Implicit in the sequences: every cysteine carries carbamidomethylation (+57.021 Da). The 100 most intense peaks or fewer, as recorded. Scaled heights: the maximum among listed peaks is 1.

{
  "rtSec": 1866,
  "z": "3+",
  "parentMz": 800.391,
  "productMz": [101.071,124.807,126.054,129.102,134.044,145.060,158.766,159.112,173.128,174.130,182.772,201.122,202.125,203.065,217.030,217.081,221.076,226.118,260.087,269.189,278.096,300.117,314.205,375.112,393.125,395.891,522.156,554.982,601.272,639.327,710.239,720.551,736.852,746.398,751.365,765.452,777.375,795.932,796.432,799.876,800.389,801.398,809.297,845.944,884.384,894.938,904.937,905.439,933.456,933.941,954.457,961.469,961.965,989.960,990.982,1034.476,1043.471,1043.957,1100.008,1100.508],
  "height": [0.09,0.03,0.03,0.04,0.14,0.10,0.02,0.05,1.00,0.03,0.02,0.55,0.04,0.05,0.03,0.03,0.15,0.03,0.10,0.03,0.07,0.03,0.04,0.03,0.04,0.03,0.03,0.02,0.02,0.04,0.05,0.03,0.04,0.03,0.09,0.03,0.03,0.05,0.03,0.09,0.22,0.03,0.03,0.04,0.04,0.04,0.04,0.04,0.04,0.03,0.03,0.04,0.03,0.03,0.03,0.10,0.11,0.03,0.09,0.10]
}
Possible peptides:
1. TVIGPDGHKEVTKEVVTSEDGSD | 0.90
Chemical formula: C100H163N27O41
Backbone bonds with an ion: 11 of 22
Protein's organism: Homo sapiens
Precursor neutral mass: 2398.151 Da
Fragment assignments: y1 +D at 134.044, y2 +S at 221.076, y3 +G at 278.096, y4 +D at 393.125, y5 +E at 522.156, y7 +TS at 710.239, y8 +V at 809.297, y20 2+ at 1043.471, y21 2+ +I at 1100.008, b2 +TV at 201.122, b3 +I at 314.205, b8 at 777.375, b14 2+ at 746.398, b15 2+ +V at 795.932, y2-H2O at 203.065, y3-H2O at 260.087, y4-H2O at 375.112, y20-H2O 2+ at 1034.476, a2 at 173.128, prec 3+ at 800.389, int. GS at 145.060, int. SE at 217.081, a2 M+1 at 174.130, b2 M+1 at 202.125, b15 2+ M+1 at 796.432, y21 2+ M+1 at 1100.508

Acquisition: Sample source (organism): Homo sapiens. Recorded for this sample: material: ejaculated spermatozoa. Fragmentation = HCD.